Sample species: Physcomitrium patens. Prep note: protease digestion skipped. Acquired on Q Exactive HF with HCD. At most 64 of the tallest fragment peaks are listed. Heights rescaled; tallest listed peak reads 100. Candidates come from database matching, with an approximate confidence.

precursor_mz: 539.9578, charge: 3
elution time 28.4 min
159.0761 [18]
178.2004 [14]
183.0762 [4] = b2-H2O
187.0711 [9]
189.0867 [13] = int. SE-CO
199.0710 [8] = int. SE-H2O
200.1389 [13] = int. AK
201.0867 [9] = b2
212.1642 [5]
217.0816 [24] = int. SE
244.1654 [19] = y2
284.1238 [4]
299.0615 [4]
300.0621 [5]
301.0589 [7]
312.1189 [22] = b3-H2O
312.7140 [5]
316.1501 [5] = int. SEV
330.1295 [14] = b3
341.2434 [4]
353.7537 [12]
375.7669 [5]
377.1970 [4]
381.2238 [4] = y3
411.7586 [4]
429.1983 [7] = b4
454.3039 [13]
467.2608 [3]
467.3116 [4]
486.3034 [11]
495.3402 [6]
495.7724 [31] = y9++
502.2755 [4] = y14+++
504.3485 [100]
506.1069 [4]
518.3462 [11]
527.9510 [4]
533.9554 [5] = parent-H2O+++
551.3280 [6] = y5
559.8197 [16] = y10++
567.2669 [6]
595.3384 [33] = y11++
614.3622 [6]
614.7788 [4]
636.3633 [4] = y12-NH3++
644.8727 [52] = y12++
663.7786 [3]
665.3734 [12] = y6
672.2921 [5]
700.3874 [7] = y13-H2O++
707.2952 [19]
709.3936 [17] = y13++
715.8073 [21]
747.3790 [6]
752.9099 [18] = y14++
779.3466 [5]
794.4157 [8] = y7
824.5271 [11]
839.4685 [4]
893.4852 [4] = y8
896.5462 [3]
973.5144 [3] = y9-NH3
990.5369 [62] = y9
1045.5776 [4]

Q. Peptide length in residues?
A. The peptide has 15 residues.

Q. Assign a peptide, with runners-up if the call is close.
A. (ac)-ASEVAKPVENGIHPK
Confidence: confident, 99%